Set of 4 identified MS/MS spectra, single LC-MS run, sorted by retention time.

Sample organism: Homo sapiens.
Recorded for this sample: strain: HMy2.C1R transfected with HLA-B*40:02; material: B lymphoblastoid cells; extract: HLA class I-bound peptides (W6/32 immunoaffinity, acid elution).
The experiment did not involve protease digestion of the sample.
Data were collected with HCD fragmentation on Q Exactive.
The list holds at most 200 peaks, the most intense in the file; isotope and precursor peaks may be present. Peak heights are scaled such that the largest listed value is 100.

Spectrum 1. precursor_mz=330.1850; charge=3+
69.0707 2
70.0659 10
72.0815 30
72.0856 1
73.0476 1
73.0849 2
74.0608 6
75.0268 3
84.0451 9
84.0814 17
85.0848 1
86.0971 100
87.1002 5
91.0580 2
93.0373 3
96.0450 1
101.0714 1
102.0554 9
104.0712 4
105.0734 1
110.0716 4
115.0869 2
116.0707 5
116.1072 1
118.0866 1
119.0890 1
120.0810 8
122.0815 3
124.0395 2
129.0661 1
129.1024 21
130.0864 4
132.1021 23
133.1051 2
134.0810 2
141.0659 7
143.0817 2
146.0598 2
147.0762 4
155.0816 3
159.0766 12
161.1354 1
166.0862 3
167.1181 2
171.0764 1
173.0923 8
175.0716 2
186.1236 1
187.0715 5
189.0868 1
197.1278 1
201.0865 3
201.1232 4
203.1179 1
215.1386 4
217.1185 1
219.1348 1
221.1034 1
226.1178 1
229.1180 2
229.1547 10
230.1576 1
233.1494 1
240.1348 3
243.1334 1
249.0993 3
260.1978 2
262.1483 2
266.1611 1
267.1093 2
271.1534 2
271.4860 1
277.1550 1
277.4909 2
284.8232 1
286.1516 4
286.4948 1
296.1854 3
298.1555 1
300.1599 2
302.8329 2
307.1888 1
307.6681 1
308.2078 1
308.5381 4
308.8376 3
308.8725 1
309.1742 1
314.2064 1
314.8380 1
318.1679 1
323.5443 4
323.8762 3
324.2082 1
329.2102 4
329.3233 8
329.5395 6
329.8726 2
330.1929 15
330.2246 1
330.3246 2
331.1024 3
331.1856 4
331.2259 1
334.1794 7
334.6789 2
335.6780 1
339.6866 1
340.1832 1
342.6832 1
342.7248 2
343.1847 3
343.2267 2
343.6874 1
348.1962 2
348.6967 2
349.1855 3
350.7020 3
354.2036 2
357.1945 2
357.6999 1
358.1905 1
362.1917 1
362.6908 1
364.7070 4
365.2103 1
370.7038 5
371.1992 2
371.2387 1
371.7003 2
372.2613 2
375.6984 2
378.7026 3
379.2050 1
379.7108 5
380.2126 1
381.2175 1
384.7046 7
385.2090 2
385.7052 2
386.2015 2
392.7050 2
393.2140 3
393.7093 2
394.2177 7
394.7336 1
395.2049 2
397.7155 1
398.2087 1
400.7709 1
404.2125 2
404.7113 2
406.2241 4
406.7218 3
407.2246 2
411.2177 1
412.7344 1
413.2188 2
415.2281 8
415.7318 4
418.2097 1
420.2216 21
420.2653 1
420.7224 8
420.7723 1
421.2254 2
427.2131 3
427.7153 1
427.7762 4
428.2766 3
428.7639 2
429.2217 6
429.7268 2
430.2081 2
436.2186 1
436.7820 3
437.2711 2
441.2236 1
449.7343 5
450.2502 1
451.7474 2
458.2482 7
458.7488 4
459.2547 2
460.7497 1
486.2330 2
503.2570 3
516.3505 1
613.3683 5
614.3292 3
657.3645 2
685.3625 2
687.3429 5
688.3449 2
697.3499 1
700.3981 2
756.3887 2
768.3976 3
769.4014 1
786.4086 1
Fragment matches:
ion	m/z
y1 +L	132.1021
y2 +T	233.1494
y7^2	394.7336
b2 +AE	201.0865
b3 +R	357.1945
b4 +E	486.2330
b5 +K	614.3292
b5^2	307.6681
b6 +A	685.3625
b6^2	343.1847
b7 +A	756.3887
b7^2	378.7026
b8^2 +T	429.2217
y2-H2O	215.1386
y8-H2O^2	450.2502
b6-H2O^2	334.1794
b8-H2O^2	420.2216
a2	173.0923
a6	657.3645
immonium T	74.0608
immonium E-H2O	84.0451
immonium K-NH3	84.0814
immonium L/I	86.0971
immonium E	102.0554
immonium K-NH3+i	85.0848
immonium L/I+i	87.1002
y1+i	133.1051
b6-H2O^2+i	334.6789
b6^2+i	343.6874
b7^2+i	379.2050
b8-H2O^2+i	420.7224
b8-H2O^2+2i	421.2254
b8^2+i	429.7268
Putative IDs:
- AEREKAATL, probability 99%
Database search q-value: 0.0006

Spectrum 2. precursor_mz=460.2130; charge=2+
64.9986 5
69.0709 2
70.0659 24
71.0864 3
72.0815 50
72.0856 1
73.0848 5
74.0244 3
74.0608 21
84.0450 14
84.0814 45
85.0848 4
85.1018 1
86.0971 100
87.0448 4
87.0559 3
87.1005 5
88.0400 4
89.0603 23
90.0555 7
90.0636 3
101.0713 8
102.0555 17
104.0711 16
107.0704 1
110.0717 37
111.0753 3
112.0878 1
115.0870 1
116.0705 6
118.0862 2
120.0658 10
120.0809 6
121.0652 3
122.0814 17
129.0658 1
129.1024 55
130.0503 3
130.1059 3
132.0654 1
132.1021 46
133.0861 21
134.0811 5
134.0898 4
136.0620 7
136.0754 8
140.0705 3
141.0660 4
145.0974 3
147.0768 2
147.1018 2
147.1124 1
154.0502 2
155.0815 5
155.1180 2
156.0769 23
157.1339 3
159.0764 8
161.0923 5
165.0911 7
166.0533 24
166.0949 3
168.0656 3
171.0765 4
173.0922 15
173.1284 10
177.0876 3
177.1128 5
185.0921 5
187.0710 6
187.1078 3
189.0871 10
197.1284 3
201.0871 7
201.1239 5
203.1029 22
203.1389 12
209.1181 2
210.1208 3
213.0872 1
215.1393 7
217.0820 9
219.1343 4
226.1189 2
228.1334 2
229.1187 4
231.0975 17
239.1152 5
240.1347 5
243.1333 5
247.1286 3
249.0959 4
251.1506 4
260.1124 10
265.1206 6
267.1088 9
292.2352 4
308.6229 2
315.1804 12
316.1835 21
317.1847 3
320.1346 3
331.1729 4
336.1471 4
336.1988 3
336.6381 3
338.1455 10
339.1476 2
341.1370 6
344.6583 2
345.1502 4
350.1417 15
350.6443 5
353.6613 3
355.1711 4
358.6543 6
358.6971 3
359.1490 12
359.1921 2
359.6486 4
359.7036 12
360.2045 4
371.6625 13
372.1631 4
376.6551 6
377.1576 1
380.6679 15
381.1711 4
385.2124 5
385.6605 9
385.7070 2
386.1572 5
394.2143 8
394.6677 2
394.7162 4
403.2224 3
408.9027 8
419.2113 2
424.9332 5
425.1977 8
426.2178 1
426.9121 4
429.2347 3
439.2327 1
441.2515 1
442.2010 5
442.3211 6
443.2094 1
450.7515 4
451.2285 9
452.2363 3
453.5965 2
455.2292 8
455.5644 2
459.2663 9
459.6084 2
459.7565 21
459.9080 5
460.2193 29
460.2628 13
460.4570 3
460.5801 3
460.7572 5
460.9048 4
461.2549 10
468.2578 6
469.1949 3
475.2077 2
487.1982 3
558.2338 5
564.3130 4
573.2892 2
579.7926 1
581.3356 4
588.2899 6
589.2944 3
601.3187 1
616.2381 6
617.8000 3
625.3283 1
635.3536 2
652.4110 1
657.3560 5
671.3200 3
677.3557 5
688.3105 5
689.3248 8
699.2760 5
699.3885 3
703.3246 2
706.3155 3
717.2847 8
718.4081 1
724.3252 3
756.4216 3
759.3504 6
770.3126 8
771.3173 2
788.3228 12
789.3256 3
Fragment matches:
ion	m/z
y1 +I	132.1021
y2 +A	203.1389
y4 +M(+15.99)T	451.2285
y5 +H	588.2899
y6 +T	689.3248
b2 +TE	231.0975
b5 +THM(+15.99)	616.2381
b5^2	308.6229
b6 +T	717.2847
b6^2	359.1490
b7 +A	788.3228
b7^2	394.6677
y6-CH4SO	625.3283
y6-H2O	671.3200
b2-H2O	213.0872
b6-H2O	699.2760
b6-H2O^2	350.1417
b7-CH4SO	724.3252
b7-H2O	770.3126
b7-H2O^2	385.6605
a1	74.0608
a2	203.1029
int(THM(+15.99)T)	487.1982
immonium E-H2O	84.0450
immonium L/I	86.0971
immonium E	102.0555
immonium H	110.0717
immonium L/I+i	87.1005
immonium H+i	111.0753
b6-H2O^2+i	350.6443
b6^2+i	359.6486
y4+i	452.2363
y5+i	589.2944
b7-H2O+i	771.3173
b7+i	789.3256
Putative IDs:
- TETHM(+15.99)TAI, probability 99%
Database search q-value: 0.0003

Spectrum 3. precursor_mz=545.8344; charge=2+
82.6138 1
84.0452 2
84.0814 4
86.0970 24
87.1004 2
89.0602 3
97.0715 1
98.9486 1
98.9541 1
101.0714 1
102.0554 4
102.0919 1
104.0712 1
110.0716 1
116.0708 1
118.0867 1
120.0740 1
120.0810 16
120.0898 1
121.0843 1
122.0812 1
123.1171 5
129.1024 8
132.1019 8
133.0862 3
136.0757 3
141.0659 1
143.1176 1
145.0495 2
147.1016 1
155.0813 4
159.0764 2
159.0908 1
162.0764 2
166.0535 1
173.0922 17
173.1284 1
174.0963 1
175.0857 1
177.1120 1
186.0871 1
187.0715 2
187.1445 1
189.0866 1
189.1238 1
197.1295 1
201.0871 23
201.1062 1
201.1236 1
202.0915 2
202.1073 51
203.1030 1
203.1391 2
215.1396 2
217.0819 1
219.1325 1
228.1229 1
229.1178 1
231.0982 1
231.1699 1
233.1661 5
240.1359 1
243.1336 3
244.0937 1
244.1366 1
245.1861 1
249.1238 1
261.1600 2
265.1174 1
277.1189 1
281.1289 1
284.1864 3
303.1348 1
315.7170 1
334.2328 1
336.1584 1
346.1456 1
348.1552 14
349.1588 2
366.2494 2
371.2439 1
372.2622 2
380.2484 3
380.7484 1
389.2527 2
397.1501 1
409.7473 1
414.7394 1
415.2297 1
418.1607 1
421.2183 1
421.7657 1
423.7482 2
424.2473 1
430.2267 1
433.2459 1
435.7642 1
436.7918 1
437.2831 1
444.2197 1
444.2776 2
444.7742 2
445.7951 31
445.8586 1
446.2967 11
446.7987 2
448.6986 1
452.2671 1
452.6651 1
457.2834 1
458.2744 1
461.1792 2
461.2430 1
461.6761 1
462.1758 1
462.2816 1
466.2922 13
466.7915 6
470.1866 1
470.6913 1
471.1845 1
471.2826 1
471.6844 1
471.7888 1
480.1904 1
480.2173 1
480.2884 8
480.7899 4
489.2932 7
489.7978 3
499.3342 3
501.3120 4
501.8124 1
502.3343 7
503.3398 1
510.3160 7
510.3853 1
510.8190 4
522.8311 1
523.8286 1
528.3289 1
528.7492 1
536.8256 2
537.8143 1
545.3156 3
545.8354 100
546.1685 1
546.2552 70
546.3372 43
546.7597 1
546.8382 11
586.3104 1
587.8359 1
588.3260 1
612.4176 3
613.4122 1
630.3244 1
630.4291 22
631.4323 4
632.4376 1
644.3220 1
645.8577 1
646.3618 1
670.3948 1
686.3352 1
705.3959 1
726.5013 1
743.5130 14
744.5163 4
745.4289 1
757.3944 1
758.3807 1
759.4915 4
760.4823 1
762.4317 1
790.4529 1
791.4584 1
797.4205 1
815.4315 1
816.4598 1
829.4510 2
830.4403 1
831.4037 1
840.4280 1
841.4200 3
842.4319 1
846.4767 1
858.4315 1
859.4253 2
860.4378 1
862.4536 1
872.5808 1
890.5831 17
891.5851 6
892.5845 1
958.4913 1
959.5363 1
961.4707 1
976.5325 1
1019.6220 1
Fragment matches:
ion	m/z
y1 +L	132.1019
y2 +I	245.1861
y4 +RT	502.3343
y5 +K	630.4291
y5^2	315.7170
y6 +I	743.5130
y6^2	372.2622
y7 +F	890.5831
y7^2	445.7951
y8 +E	1019.6220
y8^2	510.3160
b2 +AE	201.0871
b3 +F	348.1552
b4 +I	461.2430
b6 +KR	745.4289
b7 +T	846.4767
b7^2	423.7482
b8^2 +I	480.2884
y5-H2O	612.4176
y7-H2O^2	436.7918
y7-NH3^2	437.2831
y8-H2O^2	501.3120
b7-NH3	829.4510
b7-H2O^2	414.7394
b7-NH3^2	415.2297
b8-H2O^2	471.2826
a2	173.0922
a4	433.2459
precursor-H2O^2	536.8256
precursor^2	545.8354
int(TI-CO)	187.1445
int(TI-H2O)	197.1295
int(TI)	215.1396
int(FI-CO)	233.1661
int(EF-CO)	249.1238
int(FI)	261.1600
int(EF)	277.1189
int(FIK)	389.2527
int(IKRT)	499.3342
immonium E-H2O	84.0452
immonium K-NH3	84.0814
immonium L/I	86.0970
immonium E	102.0554
immonium F	120.0810
immonium L/I+i	87.1004
immonium F+i	121.0843
a2+i	174.0963
b2+i	202.0915
b3+i	349.1588
b7^2+i	424.2473
y7^2+i	446.2967
y7^2+2i	446.7987
b8-H2O^2+i	471.7888
b8^2+i	480.7899
y8-H2O^2+i	501.8124
y4+i	503.3398
y8^2+i	510.8190
precursor^2+i	546.3372
precursor^2+2i	546.8382
y5+i	631.4323
y5+2i	632.4376
y6+i	744.5163
y7+i	891.5851
y7+2i	892.5845
Putative IDs:
- AEFIKRTIL, probability 99%
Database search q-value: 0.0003

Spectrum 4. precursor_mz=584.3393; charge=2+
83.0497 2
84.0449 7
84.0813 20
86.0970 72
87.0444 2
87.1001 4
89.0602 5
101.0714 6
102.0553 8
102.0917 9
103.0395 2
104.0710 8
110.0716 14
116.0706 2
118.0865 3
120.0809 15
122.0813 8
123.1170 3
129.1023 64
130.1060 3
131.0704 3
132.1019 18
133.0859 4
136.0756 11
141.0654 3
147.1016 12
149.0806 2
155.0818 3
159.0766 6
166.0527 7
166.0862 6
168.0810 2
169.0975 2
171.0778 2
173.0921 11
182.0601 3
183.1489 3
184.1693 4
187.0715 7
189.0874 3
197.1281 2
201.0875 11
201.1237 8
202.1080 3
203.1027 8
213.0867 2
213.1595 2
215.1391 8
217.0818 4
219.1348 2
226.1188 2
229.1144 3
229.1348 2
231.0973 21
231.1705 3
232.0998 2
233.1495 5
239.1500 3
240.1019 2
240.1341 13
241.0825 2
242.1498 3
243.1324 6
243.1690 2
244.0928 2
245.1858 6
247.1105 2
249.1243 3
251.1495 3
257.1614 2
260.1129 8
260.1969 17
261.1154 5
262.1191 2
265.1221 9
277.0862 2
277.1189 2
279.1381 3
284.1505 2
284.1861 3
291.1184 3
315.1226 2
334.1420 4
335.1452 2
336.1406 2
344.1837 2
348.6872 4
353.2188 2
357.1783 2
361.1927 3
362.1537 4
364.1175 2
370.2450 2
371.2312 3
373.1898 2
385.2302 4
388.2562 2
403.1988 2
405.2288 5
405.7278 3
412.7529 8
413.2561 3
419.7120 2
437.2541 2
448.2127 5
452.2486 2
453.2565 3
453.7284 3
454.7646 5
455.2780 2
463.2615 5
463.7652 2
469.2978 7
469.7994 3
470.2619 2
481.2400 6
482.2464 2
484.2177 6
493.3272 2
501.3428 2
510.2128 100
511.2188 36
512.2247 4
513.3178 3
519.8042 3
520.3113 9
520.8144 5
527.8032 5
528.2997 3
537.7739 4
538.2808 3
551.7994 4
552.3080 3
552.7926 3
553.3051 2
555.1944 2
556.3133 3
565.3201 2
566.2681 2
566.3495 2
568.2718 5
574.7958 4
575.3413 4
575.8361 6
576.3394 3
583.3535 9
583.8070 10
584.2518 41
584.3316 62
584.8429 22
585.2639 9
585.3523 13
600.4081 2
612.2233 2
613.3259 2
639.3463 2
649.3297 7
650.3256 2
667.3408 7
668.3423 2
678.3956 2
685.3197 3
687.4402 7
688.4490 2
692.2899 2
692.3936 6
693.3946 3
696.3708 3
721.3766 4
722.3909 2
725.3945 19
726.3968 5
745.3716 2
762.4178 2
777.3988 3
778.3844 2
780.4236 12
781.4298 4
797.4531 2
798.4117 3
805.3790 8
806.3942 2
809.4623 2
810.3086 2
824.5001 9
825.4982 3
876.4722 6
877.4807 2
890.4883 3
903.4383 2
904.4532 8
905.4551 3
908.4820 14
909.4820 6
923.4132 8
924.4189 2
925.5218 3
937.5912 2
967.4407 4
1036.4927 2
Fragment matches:
ion	m/z
y1 +L	132.1019
y2 +K	260.1969
y3 +Q	388.2562
y4 +L	501.3428
y5 +V	600.4081
y6 +S	687.4402
y7 +H	824.5001
y7^2	412.7529
y8 +I	937.5912
y8^2	469.2978
b2 +TE	231.0973
b3 +I	344.1837
b4 +H	481.2400
b5 +S	568.2718
b6 +V	667.3408
b7 +L	780.4236
b8 +Q	908.4820
y2-NH3	243.1690
y3-H2O	370.2450
y3-NH3	371.2312
b2-H2O	213.0867
b6-H2O	649.3297
b7-H2O	762.4178
a2	203.1027
a6	639.3463
int(IHSV)	437.2541
immonium E-H2O	84.0449
immonium K-NH3	84.0813
immonium L/I	86.0970
immonium Q	101.0714
immonium E	102.0553
immonium H	110.0716
immonium L/I+i	87.1001
b2+i	232.0998
y7^2+i	413.2561
y8^2+i	469.7994
b4+i	482.2464
b6+i	668.3423
y6+i	688.4490
b7+i	781.4298
y7+i	825.4982
b8+i	909.4820
Putative IDs:
- TEIHSVLQKL, probability 99%
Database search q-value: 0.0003